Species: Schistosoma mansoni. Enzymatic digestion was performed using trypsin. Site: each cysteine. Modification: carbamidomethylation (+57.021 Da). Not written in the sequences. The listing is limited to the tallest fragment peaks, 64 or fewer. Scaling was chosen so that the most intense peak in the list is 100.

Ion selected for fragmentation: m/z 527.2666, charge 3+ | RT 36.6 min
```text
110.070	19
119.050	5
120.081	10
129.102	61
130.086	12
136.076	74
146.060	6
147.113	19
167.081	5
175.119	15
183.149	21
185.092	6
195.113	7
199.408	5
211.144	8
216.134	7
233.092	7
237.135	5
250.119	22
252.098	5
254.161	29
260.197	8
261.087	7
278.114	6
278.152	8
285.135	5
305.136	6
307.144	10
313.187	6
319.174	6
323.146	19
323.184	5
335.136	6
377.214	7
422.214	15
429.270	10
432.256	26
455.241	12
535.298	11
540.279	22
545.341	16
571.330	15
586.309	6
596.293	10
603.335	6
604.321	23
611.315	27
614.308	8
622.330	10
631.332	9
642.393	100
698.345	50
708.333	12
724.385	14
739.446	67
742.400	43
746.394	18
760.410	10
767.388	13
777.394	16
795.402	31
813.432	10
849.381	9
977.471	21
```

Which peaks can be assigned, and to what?
136.076 = Imm-Y | 698.345 = y6 | 795.402 = y7 | 611.315 = y5 | 604.321 = b6-H2O | 540.279 = y4 | 110.070 = Imm-H | 323.146 = b3 | 777.394 = y7-H2O | 422.214 = b4 | 175.119 = y1 | 767.388 = b7-H2O | 535.298 = b5 | 622.330 = b6 | 377.214 = y3 | 305.136 = b3-H2O

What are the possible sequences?
NAHVLSYPSAYTTR - 0.99

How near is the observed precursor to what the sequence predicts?
The calculated m/z equals 527.2670; accordingly, the error equals -0.7 ppm.

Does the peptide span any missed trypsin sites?
No missed sites.